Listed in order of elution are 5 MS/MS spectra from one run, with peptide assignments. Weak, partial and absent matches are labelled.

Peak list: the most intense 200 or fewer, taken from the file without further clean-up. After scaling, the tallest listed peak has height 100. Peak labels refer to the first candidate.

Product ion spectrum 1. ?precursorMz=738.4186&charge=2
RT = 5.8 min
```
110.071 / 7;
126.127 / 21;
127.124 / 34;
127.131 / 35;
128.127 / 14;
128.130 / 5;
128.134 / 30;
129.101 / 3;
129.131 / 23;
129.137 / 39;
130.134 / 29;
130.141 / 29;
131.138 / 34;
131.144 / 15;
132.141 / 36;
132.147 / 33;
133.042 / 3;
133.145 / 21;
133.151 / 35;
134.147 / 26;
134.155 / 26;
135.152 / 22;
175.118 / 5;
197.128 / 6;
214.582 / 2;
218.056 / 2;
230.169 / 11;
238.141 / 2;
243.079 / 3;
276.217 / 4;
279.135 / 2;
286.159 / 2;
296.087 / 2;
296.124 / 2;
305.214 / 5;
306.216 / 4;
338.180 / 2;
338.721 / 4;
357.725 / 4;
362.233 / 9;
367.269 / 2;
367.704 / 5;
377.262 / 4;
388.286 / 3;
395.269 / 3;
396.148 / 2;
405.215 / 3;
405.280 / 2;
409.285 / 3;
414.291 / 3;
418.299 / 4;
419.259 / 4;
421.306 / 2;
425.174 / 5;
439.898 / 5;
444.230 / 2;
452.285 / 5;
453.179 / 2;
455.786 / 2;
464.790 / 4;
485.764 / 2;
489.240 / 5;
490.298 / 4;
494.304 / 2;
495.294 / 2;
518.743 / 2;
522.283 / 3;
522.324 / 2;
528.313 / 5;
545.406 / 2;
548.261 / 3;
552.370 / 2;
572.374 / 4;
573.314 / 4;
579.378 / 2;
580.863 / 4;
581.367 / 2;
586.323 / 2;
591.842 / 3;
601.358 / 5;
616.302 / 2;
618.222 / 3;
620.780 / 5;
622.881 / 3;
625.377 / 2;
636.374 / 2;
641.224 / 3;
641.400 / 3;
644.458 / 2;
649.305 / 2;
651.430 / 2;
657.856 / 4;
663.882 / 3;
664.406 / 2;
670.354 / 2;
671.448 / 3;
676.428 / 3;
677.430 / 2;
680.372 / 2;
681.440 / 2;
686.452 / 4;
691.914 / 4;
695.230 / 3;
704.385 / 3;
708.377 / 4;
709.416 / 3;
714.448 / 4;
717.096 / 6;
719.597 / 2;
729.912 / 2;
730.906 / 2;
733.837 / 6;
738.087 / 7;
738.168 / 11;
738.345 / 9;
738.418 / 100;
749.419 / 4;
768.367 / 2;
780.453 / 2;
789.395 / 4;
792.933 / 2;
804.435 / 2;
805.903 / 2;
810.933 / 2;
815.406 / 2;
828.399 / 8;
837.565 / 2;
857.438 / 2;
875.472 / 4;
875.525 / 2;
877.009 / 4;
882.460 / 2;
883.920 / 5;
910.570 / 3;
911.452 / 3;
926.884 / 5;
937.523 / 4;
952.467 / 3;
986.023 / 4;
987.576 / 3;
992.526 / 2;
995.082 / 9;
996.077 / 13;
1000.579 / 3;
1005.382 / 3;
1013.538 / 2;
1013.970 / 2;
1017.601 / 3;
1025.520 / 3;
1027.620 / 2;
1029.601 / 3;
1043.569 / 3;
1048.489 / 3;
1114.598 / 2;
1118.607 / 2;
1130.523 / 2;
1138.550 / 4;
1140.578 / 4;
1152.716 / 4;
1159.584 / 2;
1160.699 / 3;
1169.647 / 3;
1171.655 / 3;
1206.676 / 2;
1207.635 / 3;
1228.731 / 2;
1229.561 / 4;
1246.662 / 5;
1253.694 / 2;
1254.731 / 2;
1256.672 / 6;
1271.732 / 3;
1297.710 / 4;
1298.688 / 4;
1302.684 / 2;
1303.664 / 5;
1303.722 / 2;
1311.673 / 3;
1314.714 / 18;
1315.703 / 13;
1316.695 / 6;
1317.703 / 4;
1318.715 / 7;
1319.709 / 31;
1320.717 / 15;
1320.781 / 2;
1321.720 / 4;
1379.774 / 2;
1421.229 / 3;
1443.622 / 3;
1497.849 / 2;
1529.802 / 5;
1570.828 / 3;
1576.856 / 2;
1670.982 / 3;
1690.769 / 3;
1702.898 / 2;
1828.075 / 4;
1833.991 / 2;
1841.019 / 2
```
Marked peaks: 126.127 reporter ion, 127.124 reporter ion, 127.131 reporter ion, 128.127 reporter ion, 128.130 reporter ion, 128.134 reporter ion, 129.131 reporter ion, 129.137 reporter ion, 130.134 reporter ion, 130.141 reporter ion, 131.138 reporter ion, 131.144 reporter ion, 132.141 reporter ion, 132.147 reporter ion, 133.042 imm C(cam), 133.145 reporter ion, 133.151 reporter ion, 134.147 reporter ion, 134.155 reporter ion, 135.152 reporter ion, 175.118 y1, 305.214 whole tag, 362.233 b1, 405.280 a2, 522.283 y9++, 548.261 y4, 601.358 b4, 649.305 y5, 686.452 a5, 714.448 b5, 729.912 parent-NH3++, 738.418 parent++, 875.472 y7, 910.570 b7-H2O, 1043.569 y9, 1114.598 y10, 1169.647 b9-H2O
Peptide: [TMTpro]-GAPALLTC[Carbamidomethyl]VNR
How sure: strong
Calculated mass: 1474.8251 Da | Organism: Homo sapiens

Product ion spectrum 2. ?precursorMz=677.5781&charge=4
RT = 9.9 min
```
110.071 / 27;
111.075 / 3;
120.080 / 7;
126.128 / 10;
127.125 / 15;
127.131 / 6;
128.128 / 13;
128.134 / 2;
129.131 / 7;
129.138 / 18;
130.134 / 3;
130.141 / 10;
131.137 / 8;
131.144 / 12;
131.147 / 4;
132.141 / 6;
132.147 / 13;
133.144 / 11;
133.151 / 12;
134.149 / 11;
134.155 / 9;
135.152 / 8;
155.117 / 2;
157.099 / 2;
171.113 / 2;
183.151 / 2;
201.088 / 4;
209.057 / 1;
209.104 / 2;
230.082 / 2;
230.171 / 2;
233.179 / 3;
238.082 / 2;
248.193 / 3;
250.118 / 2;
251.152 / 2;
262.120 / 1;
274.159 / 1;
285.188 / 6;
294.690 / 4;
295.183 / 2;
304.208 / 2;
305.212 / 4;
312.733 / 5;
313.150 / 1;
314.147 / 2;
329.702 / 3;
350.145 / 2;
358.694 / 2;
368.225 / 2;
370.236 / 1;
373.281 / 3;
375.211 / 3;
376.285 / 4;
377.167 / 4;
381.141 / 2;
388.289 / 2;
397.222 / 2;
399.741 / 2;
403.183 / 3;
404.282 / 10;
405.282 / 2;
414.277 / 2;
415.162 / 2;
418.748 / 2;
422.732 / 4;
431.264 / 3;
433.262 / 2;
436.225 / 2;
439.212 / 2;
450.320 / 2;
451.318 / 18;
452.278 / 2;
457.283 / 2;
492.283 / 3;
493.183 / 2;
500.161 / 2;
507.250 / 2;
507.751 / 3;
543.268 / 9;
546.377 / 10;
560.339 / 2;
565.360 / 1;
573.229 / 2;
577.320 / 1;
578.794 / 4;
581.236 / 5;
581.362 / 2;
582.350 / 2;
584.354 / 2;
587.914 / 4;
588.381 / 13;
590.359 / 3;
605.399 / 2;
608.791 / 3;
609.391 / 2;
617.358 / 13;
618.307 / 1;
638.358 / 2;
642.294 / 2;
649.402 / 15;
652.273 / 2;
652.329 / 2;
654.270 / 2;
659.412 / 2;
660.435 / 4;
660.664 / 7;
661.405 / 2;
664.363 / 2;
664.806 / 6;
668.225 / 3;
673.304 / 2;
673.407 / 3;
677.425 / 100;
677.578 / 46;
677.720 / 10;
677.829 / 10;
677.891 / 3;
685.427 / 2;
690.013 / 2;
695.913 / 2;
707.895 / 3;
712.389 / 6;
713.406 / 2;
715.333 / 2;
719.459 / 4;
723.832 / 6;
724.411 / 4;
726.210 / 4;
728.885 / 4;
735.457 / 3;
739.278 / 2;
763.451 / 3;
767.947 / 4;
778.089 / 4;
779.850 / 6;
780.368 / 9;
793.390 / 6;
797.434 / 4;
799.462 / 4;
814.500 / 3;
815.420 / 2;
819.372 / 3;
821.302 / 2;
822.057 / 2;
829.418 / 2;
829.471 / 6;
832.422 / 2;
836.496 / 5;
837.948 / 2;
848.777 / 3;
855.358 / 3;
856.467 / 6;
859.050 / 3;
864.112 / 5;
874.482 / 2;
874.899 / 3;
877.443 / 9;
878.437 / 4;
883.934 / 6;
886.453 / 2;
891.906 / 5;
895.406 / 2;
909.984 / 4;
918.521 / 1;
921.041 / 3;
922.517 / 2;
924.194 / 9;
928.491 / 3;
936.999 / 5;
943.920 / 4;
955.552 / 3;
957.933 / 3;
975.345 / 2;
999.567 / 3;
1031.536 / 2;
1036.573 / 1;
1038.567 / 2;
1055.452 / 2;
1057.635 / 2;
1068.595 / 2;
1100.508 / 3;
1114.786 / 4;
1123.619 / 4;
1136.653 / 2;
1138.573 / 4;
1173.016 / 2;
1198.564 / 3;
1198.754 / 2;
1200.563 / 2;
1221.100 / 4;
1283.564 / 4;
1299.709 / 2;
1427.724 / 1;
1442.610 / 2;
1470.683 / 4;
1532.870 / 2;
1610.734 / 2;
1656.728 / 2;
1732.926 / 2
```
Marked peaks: 110.071 imm H, 111.075 imm H M+1, 120.080 imm F, 126.128 reporter ion, 127.125 reporter ion, 127.131 reporter ion, 128.128 reporter ion, 128.134 reporter ion, 129.131 reporter ion, 129.138 reporter ion, 130.134 reporter ion, 130.141 reporter ion, 131.137 reporter ion, 131.144 reporter ion, 131.147 reporter ion, 132.141 reporter ion, 132.147 reporter ion, 133.144 reporter ion, 133.151 reporter ion, 134.149 reporter ion, 134.155 reporter ion, 135.152 reporter ion, 294.690 y2++, 305.212 whole tag, 368.225 y3++, 418.748 y4++, 451.318 y1, 492.283 y5++, 507.751 b6++, 543.268 b7++, 588.381 y2, 608.791 b8++, 617.358 b3, 664.806 b9-NH3++, 673.304 b9++, 677.578 parent++++, 677.829 parent++++ M+1, 715.333 b10-NH3++, 723.832 b10++, 735.457 y3, 836.496 y4, 877.443 b5, 1198.564 b8-H2O, 1427.724 y9-CH4SO
Peptide: [TMTpro]-PSQMEHAMETMM[Oxidation]FTFHK[TMTpro]
How sure: weak
Next best: [TMTpro]-PSQMEHAMETM[Oxidation]MFTFHK[TMTpro] - weak
Same sequence; the site is what is uncertain.
Organism: Homo sapiens

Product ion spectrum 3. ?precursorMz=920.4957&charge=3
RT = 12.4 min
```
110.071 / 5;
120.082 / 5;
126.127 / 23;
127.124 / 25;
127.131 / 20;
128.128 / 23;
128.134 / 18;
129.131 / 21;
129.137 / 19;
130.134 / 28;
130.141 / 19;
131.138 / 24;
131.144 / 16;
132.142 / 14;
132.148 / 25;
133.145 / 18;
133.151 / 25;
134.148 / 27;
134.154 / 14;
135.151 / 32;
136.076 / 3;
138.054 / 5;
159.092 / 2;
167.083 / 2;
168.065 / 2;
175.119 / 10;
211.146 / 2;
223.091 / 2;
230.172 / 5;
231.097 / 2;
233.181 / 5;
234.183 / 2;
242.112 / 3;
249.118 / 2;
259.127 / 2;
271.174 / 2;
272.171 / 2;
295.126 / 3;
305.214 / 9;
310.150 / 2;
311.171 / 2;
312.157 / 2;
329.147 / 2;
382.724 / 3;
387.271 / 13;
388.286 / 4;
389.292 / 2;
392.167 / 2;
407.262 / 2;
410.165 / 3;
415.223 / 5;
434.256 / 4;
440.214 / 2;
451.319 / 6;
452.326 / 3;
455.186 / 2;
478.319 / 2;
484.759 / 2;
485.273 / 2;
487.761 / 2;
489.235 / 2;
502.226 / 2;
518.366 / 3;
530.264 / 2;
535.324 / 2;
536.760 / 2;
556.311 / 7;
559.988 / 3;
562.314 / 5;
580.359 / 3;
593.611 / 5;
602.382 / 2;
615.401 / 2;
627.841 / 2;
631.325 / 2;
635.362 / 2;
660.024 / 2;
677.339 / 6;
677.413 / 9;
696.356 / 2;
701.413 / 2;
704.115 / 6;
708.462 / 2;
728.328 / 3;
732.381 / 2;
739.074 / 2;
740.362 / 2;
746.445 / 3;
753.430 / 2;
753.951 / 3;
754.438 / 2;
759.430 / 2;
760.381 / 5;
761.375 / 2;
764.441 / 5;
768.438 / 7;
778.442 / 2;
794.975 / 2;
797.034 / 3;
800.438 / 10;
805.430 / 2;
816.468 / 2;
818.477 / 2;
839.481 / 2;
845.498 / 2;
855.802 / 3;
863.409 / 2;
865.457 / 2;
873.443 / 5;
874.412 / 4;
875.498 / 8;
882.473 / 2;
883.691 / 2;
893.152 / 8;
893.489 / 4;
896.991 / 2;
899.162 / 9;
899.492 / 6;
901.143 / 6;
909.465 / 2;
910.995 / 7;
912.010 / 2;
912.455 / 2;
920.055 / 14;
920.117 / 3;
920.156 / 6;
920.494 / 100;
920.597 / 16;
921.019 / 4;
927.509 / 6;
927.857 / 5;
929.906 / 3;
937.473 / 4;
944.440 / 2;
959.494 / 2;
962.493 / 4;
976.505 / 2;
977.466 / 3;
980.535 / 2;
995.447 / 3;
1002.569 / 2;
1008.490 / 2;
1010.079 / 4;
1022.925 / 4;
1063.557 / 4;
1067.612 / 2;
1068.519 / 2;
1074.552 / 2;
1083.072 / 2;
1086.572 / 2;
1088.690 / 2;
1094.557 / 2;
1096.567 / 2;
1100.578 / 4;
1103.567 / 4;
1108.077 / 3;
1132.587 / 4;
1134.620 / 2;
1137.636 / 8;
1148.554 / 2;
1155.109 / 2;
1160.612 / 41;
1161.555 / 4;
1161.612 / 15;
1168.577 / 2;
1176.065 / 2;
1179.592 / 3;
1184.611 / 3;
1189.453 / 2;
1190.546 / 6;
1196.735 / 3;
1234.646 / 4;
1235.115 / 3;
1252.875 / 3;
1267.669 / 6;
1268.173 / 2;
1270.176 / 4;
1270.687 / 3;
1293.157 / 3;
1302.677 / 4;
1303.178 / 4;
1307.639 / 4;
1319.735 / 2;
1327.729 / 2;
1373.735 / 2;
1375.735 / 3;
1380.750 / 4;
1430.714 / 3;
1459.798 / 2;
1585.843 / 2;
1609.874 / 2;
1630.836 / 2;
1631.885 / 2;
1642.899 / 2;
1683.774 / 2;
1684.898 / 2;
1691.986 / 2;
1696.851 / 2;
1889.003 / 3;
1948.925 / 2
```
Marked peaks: 126.127 reporter ion, 127.124 reporter ion, 127.131 reporter ion, 128.128 reporter ion, 128.134 reporter ion, 129.131 reporter ion, 129.137 reporter ion, 130.134 reporter ion, 130.141 reporter ion, 131.138 reporter ion, 131.144 reporter ion, 132.142 reporter ion, 132.148 reporter ion, 133.145 reporter ion, 133.151 reporter ion, 134.148 reporter ion, 134.154 reporter ion, 135.151 reporter ion, 136.076 imm Y, 175.119 y1, 305.214 whole tag, 387.271 y3, 392.167 int(M[Oxidation]LM), 434.256 b1, 485.273 y4-NH3, 489.235 int(PYLD), 562.314 b3, 677.339 b4, 760.381 b5-CH4SO, 778.442 y6, 800.438 b9++, 875.498 y7, 899.162 parent-CH4SO+++, 899.492 parent-CH4SO+++ M+1, 912.010 y13++, 920.494 parent+++, 1063.557 y9, 1103.567 b8-CH4SO, 1155.109 y18-NH3++, 1160.612 y10, 1161.612 y10 M+1, 1234.646 b17-H2O++, 1691.986 y12
Peptide: [TMTpro]-EGADM[Oxidation]LMVK[TMTpro]PGMPYLDIVR
How sure: moderate
Next best: [TMTpro]-EGADMLM[Oxidation]VK[TMTpro]PGMPYLDIVR - very weak
Same sequence; the site is what is uncertain.
Organism: Homo sapiens

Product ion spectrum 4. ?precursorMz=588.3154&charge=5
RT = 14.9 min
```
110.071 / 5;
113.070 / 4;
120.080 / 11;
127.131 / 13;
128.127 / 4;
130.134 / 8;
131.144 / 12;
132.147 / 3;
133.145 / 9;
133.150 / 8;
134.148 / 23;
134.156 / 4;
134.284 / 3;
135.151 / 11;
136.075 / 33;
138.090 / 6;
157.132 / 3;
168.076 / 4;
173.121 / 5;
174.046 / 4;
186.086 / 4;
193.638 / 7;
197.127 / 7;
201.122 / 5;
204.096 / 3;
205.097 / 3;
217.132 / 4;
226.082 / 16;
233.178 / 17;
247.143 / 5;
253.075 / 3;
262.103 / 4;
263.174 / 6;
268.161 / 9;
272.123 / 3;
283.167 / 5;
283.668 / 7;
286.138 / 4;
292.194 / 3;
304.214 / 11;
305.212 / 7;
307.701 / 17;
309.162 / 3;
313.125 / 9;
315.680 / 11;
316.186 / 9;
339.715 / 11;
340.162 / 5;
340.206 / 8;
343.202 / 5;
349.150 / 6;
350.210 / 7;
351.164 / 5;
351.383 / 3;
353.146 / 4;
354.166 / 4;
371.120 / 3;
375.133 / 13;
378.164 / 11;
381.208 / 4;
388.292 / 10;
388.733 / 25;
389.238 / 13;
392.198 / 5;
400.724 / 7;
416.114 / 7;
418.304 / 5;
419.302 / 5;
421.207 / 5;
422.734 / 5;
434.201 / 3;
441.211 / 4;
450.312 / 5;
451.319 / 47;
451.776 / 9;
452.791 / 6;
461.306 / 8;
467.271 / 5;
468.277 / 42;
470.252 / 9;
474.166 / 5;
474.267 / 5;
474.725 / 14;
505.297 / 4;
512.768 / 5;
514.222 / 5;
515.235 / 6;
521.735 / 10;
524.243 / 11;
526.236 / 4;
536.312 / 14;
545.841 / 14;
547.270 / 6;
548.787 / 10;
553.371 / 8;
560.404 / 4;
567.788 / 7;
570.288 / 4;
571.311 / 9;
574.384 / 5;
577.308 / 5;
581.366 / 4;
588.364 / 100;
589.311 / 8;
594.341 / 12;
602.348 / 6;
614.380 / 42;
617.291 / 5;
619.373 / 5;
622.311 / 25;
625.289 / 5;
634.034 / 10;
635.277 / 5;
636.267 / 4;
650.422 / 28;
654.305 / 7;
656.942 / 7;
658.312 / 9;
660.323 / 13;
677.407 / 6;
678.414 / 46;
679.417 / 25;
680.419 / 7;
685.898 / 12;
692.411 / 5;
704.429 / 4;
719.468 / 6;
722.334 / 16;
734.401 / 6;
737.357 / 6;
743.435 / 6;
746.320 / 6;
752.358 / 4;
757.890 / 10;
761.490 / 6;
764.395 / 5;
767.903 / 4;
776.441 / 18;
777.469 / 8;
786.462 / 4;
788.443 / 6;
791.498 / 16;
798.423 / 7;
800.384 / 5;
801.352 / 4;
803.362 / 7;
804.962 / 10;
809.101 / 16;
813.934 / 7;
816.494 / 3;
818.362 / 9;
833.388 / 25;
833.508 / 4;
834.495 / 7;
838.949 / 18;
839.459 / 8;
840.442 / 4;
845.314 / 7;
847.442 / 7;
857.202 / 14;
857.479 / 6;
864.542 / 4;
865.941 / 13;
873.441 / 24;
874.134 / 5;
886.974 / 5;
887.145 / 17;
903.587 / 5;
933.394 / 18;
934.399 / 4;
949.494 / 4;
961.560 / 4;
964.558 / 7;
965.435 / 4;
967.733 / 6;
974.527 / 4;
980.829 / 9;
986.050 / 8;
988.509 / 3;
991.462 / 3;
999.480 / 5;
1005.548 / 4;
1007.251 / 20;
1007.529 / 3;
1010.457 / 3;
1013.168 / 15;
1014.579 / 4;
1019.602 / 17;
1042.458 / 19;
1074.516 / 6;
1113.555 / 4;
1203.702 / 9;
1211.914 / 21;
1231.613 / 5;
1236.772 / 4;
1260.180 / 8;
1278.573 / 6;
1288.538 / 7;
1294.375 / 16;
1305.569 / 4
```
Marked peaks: 120.080 imm F, 127.131 reporter ion, 128.127 reporter ion, 130.134 reporter ion, 131.144 reporter ion, 132.147 reporter ion, 133.145 reporter ion, 133.150 reporter ion, 134.148 reporter ion, 134.156 reporter ion, 135.151 reporter ion, 136.075 imm Y, 305.212 whole tag, 307.701 y2++, 375.133 int(MNE), 378.164 int(TEF), 392.198 int(FIM), 441.211 int(PSGQA), 451.319 y1, 468.277 b1, 614.380 y2, 650.422 a3, 678.414 b3, 679.417 b3 M+1, 680.419 b3 M+2, 743.435 y3, 791.498 b4, 839.459 y4-H2O, 840.442 y4-NH3, 857.479 y4, 988.509 y5, 1019.602 b6, 1203.702 b8, 1231.613 y7-NH3
Peptide: [TMTpro]-YPLIIDPSGQATEFIMNEYK[TMTpro]
How sure: strong
Calculated mass: 2936.5491 Da | Organism: Homo sapiens

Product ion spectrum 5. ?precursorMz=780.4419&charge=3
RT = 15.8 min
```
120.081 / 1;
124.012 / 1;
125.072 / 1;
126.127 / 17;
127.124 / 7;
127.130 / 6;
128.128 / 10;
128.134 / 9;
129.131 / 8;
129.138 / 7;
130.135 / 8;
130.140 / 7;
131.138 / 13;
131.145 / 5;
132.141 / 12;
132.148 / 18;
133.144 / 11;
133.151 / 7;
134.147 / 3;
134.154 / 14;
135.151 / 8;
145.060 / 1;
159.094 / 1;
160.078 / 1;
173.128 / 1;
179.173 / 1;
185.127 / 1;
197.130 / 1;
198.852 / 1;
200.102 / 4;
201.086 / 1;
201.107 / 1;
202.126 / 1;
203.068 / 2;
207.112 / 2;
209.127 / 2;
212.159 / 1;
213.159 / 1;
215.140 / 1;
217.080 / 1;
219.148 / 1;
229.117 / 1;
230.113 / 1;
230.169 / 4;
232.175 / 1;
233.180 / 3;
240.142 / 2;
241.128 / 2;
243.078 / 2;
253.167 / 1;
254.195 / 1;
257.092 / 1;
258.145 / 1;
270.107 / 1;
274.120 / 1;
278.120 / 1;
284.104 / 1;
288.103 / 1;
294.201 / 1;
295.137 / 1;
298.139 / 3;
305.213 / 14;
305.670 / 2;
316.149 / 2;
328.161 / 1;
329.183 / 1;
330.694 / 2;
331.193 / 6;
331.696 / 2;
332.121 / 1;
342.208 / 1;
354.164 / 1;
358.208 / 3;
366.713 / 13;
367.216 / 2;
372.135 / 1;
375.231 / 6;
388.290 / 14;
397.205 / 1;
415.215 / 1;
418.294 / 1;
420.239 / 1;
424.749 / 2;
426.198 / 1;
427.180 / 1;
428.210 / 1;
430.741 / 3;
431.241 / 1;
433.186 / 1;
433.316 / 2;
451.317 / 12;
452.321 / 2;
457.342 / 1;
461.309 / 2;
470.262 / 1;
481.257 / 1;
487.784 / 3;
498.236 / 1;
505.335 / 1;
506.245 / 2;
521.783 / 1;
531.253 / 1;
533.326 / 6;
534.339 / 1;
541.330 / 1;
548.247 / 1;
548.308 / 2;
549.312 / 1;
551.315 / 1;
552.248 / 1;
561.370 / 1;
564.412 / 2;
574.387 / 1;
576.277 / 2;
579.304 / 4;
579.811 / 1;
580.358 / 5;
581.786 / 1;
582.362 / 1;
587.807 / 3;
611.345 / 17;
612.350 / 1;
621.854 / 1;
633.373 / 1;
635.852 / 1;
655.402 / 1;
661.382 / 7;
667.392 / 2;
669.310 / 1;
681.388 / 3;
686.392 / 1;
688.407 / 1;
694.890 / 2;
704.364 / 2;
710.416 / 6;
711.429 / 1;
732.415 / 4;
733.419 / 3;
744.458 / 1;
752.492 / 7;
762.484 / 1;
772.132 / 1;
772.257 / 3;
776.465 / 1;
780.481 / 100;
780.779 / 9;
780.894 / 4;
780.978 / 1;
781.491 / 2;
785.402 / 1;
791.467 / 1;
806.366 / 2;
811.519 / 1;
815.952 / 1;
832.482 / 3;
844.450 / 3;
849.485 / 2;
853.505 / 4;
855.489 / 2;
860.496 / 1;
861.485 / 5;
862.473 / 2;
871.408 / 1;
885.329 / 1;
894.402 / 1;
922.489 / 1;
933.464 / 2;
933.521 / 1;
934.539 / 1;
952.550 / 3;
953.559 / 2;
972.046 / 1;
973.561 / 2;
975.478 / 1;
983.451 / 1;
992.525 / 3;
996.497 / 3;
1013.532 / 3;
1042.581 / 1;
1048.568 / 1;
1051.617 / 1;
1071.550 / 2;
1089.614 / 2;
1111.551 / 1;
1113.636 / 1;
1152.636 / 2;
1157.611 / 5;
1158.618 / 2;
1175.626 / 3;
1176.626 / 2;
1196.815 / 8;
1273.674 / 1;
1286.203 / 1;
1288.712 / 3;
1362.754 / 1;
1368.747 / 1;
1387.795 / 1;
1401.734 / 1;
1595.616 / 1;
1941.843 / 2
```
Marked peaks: 126.127 reporter ion, 127.124 reporter ion, 127.130 reporter ion, 128.128 reporter ion, 128.134 reporter ion, 129.131 reporter ion, 129.138 reporter ion, 130.135 reporter ion, 130.140 reporter ion, 131.138 reporter ion, 131.145 reporter ion, 132.141 reporter ion, 132.148 reporter ion, 133.144 reporter ion, 133.151 reporter ion, 134.147 reporter ion, 134.154 reporter ion, 135.151 reporter ion, 298.139 int(IDS-H2O), 305.213 whole tag, 316.149 int(IDS), 328.161 int(QAQ), 415.215 int(DSIV), 420.239 b1, 428.210 int(AQID), 451.317 y1, 452.321 y1 M+1, 505.335 a2, 533.326 b2, 611.345 y2, 612.350 y2 M+1, 661.382 b3, 710.416 y3, 732.415 b4, 733.419 b4 M+1, 934.539 y5-H2O, 952.550 y5, 953.559 y5 M+1, 973.561 b6, 1051.617 y6, 1071.550 b7-NH3, 1157.611 b8-H2O, 1158.618 b8-H2O M+1, 1175.626 b8, 1176.626 b8 M+1, 1288.712 b9, 1387.795 b10
Peptide: [TMTpro]-DIQAQIDSIVELVC[Carbamidomethyl]K[TMTpro]
How sure: very strong
Calculated mass: 2338.3063 Da | Organism: Homo sapiens

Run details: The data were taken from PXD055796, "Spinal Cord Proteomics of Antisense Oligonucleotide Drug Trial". The sample originates from Homo sapiens. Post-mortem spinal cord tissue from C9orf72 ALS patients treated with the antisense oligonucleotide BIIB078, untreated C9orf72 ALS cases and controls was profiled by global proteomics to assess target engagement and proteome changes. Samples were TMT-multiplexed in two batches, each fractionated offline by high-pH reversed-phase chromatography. Recorded for this sample: run type: fraction series; material: spinal cord tissue; extract: high-pH reversed-phase peptide fraction; fraction: 05. The peptides come from proteins digested with trypsin. Run on Orbitrap Astral, fragmented with HCD.